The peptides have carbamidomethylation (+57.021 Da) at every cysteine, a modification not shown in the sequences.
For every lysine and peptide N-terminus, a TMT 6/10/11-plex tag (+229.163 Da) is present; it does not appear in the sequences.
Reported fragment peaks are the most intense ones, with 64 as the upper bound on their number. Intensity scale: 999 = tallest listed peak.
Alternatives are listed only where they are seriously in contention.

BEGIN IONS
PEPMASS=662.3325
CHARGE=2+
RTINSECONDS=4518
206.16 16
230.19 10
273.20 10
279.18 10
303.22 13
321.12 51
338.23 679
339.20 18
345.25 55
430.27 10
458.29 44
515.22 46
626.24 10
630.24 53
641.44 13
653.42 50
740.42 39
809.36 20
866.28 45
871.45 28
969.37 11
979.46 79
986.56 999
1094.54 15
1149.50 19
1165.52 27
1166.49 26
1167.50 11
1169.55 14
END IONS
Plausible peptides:
1. DLGPQMDYR (almost certain, 99%)
PTMs: only the fixed ones | Elemental formula: C54[13C]4H91N14[15N]O18S | Calculated monoisotopic mass: 1322.6492 Da | Mass error: +1.0 ppm | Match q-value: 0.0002 | Measured neutral mass: 1322.650 Da | Order not fixed by the main ion series: P4-Q5
Annotation:
| m/z | ion |
|---|---|
| 338.23 | y2 +YR |
| 809.36 | y6 |
| 866.28 | y7 +G |
| 979.46 | y8 +L |
| 345.25 | b1 +D |
| 458.29 | b2 +L |
| 515.22 | b3 +G |
| 740.42 | b5 +PQ |
| 871.45 | b6 +M |
| 986.56 | b7 +D |
| 1149.50 | b8 +Y |
| 321.12 | y2-NH3 |
| 430.27 | a2 |
| 653.42 | parent-H2O++ |

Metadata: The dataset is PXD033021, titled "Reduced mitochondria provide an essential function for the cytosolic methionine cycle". The sample comes from Paratrimastix pyriformis. Experimental condition: material: cells; tmt channels: differential centrifugation subcellular fractions (LOPIT). Enzyme: trypsin. Fragmentation: CID; instrument: Orbitrap Fusion. The fragment scans are low resolution (about ±0.5 m/z).